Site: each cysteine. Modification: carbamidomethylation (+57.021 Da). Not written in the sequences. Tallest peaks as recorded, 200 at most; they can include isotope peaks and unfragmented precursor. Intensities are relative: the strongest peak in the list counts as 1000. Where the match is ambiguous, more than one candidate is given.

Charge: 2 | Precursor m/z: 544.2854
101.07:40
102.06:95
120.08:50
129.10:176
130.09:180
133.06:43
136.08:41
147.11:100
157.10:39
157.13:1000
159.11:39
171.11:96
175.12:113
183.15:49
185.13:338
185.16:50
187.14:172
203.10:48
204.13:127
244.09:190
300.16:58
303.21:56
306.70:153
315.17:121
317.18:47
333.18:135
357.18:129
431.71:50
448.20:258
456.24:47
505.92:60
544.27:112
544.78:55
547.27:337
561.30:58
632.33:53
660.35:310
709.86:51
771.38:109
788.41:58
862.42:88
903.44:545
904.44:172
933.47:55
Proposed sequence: ALDQLVDEGK, probability 0.99
Calculated mass: 1086.5557 Da
Precursor mass error: +0.5 ppm
Backbone bonds with an ion: 8 of 9
Protein: Uncharacterized protein (BN1205_038970, B9PXV0)
Residues: 384-393
Observed mass: 1086.556 Da
Order taken from the database: A1-L2
Annotation:
y1	147.11
y2	204.13
y3	333.18
y4	448.20
y5	547.27
y6	660.35
y7	788.41
y8	903.44
b2	185.13
b3	300.16
y1-H2O	129.10
y1-NH3	130.09
y3-H2O	315.17
y7-NH3	771.38
a2	157.13
int DQ	244.09
int LDQ	357.18
int DQLV	456.24
immonium Q	101.07
immonium E	102.06
y8+i	904.44

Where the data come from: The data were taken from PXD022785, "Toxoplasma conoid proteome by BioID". Origin (species): Toxoplasma gondii RH. Sample conditions: strain: RH Δku80 TATi; material: tachyzoites; treatment: biotin; dose: 150 µM; time: 24 h; medium: ED1 medium in human foreskin fibroblasts; extract: streptavidin pulldown. The enzyme used for digestion was trypsin. MS/MS acquired on Q Exactive.